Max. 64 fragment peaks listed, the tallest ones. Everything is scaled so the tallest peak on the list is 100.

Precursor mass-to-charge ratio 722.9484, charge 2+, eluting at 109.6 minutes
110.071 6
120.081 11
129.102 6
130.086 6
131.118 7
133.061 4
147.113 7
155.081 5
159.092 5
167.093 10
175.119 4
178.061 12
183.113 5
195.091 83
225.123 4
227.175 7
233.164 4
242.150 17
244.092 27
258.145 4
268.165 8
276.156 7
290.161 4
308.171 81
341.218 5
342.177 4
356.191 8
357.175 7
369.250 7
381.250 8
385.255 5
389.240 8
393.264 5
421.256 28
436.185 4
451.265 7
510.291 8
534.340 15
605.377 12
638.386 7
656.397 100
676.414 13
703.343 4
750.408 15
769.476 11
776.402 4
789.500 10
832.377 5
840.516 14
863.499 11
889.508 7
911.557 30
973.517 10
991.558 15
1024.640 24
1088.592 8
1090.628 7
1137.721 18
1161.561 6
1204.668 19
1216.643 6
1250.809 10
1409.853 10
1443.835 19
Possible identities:
1. GHLLLAAIPGLLEK (99%)
PTMs: none; Formula: C68H117N17O17; Precursor error: +0.6 ppm; Cleavages seen: 10 of 13; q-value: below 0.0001; Measured neutral mass: 1443.882 Da; Stretches of unproven order: G1-H2, P9-L11
Peak identities:
y1: 147.113
y2: 276.156
y3: 389.240
y6: 656.397
y7: 769.476
y8: 840.516
y9: 911.557
y10: 1024.640
y11: 1137.721
y12: 1250.809
b3: 308.171
b4: 421.256
b5: 534.340
b6: 605.377
b7: 676.414
b8: 789.500
y1-H2O: 129.102
y1-NH3: 130.086
y2-H2O: 258.145
y6-H2O: 638.386
b3-H2O: 290.161
a2: 167.093
a4: 393.264
internal PG: 155.081
internal LL: 227.175
internal IPG: 268.165
internal LLAA: 369.250
internal IPGL: 381.250
internal PGLLE: 510.291
immonium H: 110.071
Likely also present: LQNVQIALDYLR, 2+, precursor 723.41. Ions: y1 175.119, b2 242.150, b3 356.191, y3 451.265, y7 863.499, y8 991.558, y9 1090.628, y10 1204.668

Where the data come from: Origin (species): Rattus norvegicus. Protease for the digest: trypsin. Tandem mass spectra were obtained on Q Exactive.